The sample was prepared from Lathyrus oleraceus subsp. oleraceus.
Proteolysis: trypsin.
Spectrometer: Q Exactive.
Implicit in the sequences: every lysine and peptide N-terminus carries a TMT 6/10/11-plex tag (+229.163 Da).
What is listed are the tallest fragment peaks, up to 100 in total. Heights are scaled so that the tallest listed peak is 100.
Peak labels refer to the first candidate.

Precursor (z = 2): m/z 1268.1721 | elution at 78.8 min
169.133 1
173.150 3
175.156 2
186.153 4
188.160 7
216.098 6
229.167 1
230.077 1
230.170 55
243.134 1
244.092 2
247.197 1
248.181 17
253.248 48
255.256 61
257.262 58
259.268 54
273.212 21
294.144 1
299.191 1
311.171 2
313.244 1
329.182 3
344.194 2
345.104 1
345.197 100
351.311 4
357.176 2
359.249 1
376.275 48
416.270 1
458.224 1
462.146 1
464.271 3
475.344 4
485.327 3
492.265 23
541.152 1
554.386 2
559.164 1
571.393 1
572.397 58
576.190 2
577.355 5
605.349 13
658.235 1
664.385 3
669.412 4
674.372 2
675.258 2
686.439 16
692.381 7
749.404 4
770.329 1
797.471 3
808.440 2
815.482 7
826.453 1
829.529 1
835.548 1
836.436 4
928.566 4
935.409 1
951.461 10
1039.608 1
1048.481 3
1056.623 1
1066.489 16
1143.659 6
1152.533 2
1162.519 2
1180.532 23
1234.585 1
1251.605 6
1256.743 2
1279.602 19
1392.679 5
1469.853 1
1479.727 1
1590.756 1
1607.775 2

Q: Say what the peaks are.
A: y_1 at 376.28; y_2 at 475.34; y_3 at 572.40; y_4 at 686.44; y_5 at 815.48; y_6 at 928.57; y_7 at 1056.62; y_8 at 1143.66; y_9 at 1256.74; y_11 at 1469.85; b_1 at 345.20; b_2 at 492.27; b_3 at 605.35; b_4 at 692.38; b_5 at 749.40; b_6 at 836.44; b_7 at 951.46; b_8 at 1066.49; b_9 at 1180.53; b_10 at 1279.60; b_11 at 1392.68; b_12 at 1479.73; b_13 at 1607.78; y_1-NH3 at 359.25; y_3-H2O at 554.39; y_4-NH3 at 669.41; y_5-H2O at 797.47; y_7-NH3 at 1039.61; b_4-H2O at 674.37; b_8-H2O at 1048.48; b_9-H2O at 1162.52; b_13-NH3 at 1590.76; a_2 at 464.27; a_3 at 577.36; a_4 at 664.39; a_6 at 808.44; a_9 at 1152.53; a_10 at 1251.61; int(SQ) at 216.10; int(DN) at 230.08; int(IE) at 243.13; int(EN) at 244.09; int(NPV) at 311.17; int(ISQ) at 329.18; int(DDN) at 345.10; int(IEN) at 357.18; int(SQIE) at 458.22; intact tag at 230.17

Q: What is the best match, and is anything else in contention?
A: N(+0.98)FLSGSDDNVISQIENPVK (99%)

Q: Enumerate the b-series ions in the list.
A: b1, b2, b3, b4, b5, b6, b7, b8, b9, b10, b11, b12 and b13.

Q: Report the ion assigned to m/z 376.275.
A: m/z 376.275 is identified as y_1, representing the last residue (K), charge 1+.

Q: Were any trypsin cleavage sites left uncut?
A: Missed sites: 0.